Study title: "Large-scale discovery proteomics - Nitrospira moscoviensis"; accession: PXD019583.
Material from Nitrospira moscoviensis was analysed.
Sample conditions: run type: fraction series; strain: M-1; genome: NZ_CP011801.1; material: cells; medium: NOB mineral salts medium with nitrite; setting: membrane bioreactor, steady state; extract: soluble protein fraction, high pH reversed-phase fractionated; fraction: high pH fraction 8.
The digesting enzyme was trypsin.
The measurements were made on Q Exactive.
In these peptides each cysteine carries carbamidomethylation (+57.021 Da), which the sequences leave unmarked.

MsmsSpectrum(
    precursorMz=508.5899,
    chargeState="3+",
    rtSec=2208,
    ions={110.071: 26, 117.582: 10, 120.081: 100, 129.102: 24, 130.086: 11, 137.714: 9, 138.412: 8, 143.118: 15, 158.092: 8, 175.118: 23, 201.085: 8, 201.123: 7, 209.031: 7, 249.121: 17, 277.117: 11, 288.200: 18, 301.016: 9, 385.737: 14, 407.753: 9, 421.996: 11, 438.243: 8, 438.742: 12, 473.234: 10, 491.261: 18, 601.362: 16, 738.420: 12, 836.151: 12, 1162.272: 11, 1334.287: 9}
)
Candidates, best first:
1. FEAVSDHHLAEIR	0.99
Modifications: none
Chemical formula: C67H102N20O21
Share of listed intensity explained: 55%
Bonds covered: 6 of 12
From protein: Bifunctional Phosphomannomutase/phosphoglucomutase (manB, A0A0K2GFY5)
Position in protein: 438-450
Taxon: Nitrospira moscoviensis
Observed mass: 1522.748 Da
Residues whose order the peaks leave open: F1-E2, A3-D6, L9-E11
Explained peaks: imm(H) (110.071), imm(F) (120.081), y1-NH3 (158.092), y1 (175.118), internal-EA (201.085), a2 (249.121), b2 (277.117), y2 (288.200), y7^2 (438.243), y5 (601.362), y6 (738.420)